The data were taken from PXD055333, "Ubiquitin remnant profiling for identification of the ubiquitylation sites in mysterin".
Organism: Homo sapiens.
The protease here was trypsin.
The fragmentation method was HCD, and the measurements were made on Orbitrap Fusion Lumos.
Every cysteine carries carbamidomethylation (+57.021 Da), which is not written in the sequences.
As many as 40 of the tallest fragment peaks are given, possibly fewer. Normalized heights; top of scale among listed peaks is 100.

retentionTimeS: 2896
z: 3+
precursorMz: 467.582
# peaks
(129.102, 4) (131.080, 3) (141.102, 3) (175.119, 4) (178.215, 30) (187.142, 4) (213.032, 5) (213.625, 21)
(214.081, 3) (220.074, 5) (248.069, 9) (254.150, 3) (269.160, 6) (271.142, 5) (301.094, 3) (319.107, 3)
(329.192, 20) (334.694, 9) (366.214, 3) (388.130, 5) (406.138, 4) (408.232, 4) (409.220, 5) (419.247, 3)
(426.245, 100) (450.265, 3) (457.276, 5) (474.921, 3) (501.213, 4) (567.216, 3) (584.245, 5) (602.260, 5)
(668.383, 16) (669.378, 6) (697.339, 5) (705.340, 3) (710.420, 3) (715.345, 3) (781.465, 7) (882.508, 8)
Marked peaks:
m/z 426.25: y4
m/z 213.63: y4²⁺
m/z 329.19: y3
m/z 668.38: y5
m/z 248.07: b2
m/z 334.69: y5²⁺
m/z 882.51: y7
m/z 781.47: y6
m/z 409.22: y4-NH3
m/z 388.13: b4-H2O
m/z 220.07: a2
m/z 602.26: b6-H2O
m/z 457.28: int TLK(gg)
m/z 501.21: b5-H2O
m/z 408.23: y4-H2O
m/z 175.12: y1
m/z 406.14: b4
m/z 301.09: int CGT-H2O
m/z 319.11: int CGT
m/z 715.35: b7-H2O
Candidate peptides:
* SCGTLTLK(gg)PPGR	confident
PTMs: a diglycine remnant of ubiquitin on K8 | Formula: C58H101N19O19S | Monoisotopic mass: 1399.7242 Da | Bond coverage: 8 of 11 | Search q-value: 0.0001 | Organism: Homo sapiens | Neutral mass: 1399.724 Da | Order not shown by the fragments: S1-C2, G3-T4, P10-G11